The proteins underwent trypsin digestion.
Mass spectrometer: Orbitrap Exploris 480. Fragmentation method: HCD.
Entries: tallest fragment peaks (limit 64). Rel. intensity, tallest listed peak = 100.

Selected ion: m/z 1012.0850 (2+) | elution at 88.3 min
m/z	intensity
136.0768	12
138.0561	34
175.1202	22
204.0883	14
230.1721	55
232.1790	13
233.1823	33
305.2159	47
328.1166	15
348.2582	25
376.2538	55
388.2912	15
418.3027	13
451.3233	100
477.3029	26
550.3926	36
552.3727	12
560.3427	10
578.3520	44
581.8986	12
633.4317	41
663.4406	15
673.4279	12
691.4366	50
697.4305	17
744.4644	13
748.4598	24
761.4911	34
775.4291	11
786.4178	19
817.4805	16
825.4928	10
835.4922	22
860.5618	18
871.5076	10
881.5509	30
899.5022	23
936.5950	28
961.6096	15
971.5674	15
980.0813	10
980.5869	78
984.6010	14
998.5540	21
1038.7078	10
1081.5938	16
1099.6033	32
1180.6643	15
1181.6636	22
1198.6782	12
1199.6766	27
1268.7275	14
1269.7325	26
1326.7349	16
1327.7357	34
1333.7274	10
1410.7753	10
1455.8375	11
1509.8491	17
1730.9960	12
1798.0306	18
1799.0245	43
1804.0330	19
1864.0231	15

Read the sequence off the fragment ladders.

The precursor is at m/z 1012.0850, its charge is 2+, and its neutral mass is 2022.155 Da.

Series: y; read from: C-terminus; start: water plus a proton (19.018):
y1 451.3233: +432.3055 = K(+304.21)
y2 550.3926: +99.0693 = V
y3 697.4305: +147.0379 = M(+15.99)
y4 825.4928: +128.0623 = Q
Step from the last y ion to MH+: 1197.67 = residues not identified by this step

Take a proton (1.007) as the start and read the b series from the N-terminus:
b1 376.2538: +375.2465 = A with the terminal +304.21
b2 477.3029: +101.0491 = T
b3 578.3520: +101.0491 = T
b4 691.4366: +113.0846 = L/I
b5 748.4598: +57.0232 = G
b6 835.4922: +87.0324 = S
b7 998.5540: +163.0618 = Y
b8 1099.6033: +101.0493 = T
b9 1198.6782: +99.0749 = V
b10 1326.7349: +128.0567 = Q
Whole peptide (MH+, less water) minus the last b ion: 678.42 = residues not identified by this step

The sequence assigned to this spectrum is [TMTpro]-ATTLGSYTVQM[Oxidation]VK[TMTpro], and its computed mass is 2022.132 Da. Caveat: nothing in these steps tells L from I.

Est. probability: 99%
Matched peaks: 451.3233: y1; 550.3926: y2; 697.4305: y3; 825.4928: y4; 376.2538: b1; 477.3029: b2; 578.3520: b3; 691.4366: b4; 748.4598: b5; 835.4922: b6; 998.5540: b7; 1099.6033: b8; 1198.6782: b9; 1326.7349: b10; 633.4317: y3-CH4SO; 761.4911: y4-CH4SO; 860.5618: y5-CH4SO; 961.6096: y6-CH4SO; 1268.7275: y9-CH4SO; 560.3427: b3-H2O; 673.4279: b4-H2O; 817.4805: b6-H2O; 1081.5938: b8-H2O; 1180.6643: b9-H2O; 348.2582: a1; 663.4406: a4; 980.0813: precursor-CH4SO++; 136.0768: imm Y; 305.2159: cleaved tag